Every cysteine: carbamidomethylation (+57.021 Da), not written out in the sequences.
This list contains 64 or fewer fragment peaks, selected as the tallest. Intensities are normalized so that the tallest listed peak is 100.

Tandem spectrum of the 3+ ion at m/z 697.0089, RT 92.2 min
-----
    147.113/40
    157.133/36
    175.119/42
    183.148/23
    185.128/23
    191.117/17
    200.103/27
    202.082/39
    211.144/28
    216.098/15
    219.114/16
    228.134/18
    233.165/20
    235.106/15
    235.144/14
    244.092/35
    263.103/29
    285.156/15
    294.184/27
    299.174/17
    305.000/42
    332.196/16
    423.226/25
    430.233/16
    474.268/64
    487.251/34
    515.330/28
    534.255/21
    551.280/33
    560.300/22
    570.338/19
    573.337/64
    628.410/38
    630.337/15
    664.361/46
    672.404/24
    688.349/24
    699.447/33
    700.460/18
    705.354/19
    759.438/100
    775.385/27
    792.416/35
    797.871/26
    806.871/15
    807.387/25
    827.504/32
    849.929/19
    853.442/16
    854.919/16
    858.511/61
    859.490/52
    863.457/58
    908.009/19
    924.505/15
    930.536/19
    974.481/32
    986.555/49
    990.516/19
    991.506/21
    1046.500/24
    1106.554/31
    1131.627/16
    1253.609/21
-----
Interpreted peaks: 147.113 is y1+ +K | 294.184 is y2+ +F | 423.226 is y3+ +E | 551.280 is y4+ +Q | 664.361 is y5+ +I | 792.416 is y6+ +Q | 863.457 is y7+ +A | 991.506 is y8+ +Q | 1106.554 is y9+ +D | 1253.609 is y10+ +F | 487.251 is b5+ | 705.354 is b7+ +FA | 534.255 is y4-NH3+ | 775.385 is y6-NH3+ | 974.481 is y8-NH3+ | 849.929 is y14-NH3++ | 332.196 is IFA internal
Proposed sequence: ATSNIFAMFDQAQIQEFK, very strong
Mods: none | Molecular formula: C94H141N23O29S | Monoisotopic mass: 2087.9986 Da | Intensity explained: 27% | Bonds covered: 12 of 17 | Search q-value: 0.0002 | Neutral mass: 2088.005 Da | Order not shown by the fragments: A1-I5, F6-A7

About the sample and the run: Proteolytic enzyme: trypsin. Run on Q Exactive HF-X, fragmented with HCD.